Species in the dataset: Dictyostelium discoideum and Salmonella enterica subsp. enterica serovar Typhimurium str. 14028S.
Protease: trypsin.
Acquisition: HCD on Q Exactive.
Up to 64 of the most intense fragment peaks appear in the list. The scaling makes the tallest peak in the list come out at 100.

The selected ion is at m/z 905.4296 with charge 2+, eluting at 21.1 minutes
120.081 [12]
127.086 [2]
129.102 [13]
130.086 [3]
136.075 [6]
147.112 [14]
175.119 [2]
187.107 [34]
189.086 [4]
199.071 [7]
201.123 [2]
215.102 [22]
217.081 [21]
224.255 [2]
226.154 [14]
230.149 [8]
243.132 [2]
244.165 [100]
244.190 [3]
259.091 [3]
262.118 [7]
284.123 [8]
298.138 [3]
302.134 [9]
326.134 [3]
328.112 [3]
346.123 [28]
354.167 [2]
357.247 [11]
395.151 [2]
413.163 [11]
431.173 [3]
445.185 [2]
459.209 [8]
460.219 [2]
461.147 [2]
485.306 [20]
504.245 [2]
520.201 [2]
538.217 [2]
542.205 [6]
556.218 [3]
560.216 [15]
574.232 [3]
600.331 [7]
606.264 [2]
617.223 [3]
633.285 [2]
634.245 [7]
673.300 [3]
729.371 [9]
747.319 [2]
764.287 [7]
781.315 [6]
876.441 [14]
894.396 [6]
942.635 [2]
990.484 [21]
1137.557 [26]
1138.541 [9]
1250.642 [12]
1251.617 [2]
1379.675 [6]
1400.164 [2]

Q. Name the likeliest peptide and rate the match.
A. DVSEELFNFEDGAIPK (firm)

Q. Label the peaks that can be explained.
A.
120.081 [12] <imm. F>
127.086 [2] <unassigned>
129.102 [13] <y1-H2O>
130.086 [3] <y1-NH3>
136.075 [6] <unassigned>
147.112 [14] <y1>
175.119 [2] <unassigned>
187.107 [34] <a2>
189.086 [4] <internal-SE-CO>
199.071 [7] <internal-SE-H2O>
201.123 [2] <unassigned>
215.102 [22] <b2>
217.081 [21] <internal-SE>
224.255 [2] <unassigned>
226.154 [14] <y2-H2O>
230.149 [8] <unassigned>
243.132 [2] <internal-EL>
244.165 [100] <y2>
244.190 [3] <unassigned>
259.091 [3] <internal-EE>
262.118 [7] <internal-FN>
284.123 [8] <b3-H2O>
298.138 [3] <unassigned>
302.134 [9] <b3>
326.134 [3] <unassigned>
328.112 [3] <internal-SEE-H2O>
346.123 [28] <internal-SEE>
354.167 [2] <unassigned>
357.247 [11] <y3>
395.151 [2] <unassigned>
413.163 [11] <b4-H2O>
431.173 [3] <b4>
445.185 [2] <unassigned>
459.209 [8] <internal-SEEL>
460.219 [2] <unassigned>
461.147 [2] <unassigned>
485.306 [20] <y5>
504.245 [2] <internal-ELFN>
520.201 [2] <unassigned>
538.217 [2] <unassigned>
542.205 [6] <b5-H2O>
556.218 [3] <unassigned>
560.216 [15] <b5>
574.232 [3] <unassigned>
600.331 [7] <y6>
606.264 [2] <unassigned>
617.223 [3] <unassigned>
633.285 [2] <unassigned>
634.245 [7] <unassigned>
673.300 [3] <b6>
729.371 [9] <y7>
747.319 [2] <unassigned>
764.287 [7] <unassigned>
781.315 [6] <unassigned>
876.441 [14] <y8>
894.396 [6] <unassigned>
942.635 [2] <unassigned>
990.484 [21] <y9>
1137.557 [26] <y10>
1138.541 [9] <unassigned>
1250.642 [12] <y11>
1251.617 [2] <unassigned>
1379.675 [6] <y12>
1400.164 [2] <unassigned>